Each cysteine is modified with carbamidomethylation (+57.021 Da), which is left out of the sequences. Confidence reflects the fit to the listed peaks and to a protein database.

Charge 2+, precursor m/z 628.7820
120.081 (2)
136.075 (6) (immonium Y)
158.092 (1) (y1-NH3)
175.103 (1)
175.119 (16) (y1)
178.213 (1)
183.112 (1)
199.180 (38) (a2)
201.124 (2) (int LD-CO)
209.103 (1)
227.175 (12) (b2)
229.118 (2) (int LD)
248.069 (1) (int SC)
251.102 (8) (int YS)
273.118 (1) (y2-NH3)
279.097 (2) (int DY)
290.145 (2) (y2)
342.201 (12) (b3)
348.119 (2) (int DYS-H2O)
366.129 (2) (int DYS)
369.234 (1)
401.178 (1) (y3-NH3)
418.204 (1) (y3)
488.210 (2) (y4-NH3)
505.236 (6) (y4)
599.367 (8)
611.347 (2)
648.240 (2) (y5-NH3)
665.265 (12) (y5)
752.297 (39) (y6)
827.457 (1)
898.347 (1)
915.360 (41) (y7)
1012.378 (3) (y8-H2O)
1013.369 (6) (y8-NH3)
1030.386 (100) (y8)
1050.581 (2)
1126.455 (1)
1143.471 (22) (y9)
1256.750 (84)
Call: ILDYSCSQDR, very strong
Formula: C51H81N15O20S
Theoretical neutral mass: 1255.5503 Da
Backbone bonds with an ion: 9 of 9
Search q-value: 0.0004
Order taken from the database: none

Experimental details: Conditions of this sample: material: cells. The sample was digested using trypsin. Mass spectrometer: Orbitrap Fusion Lumos.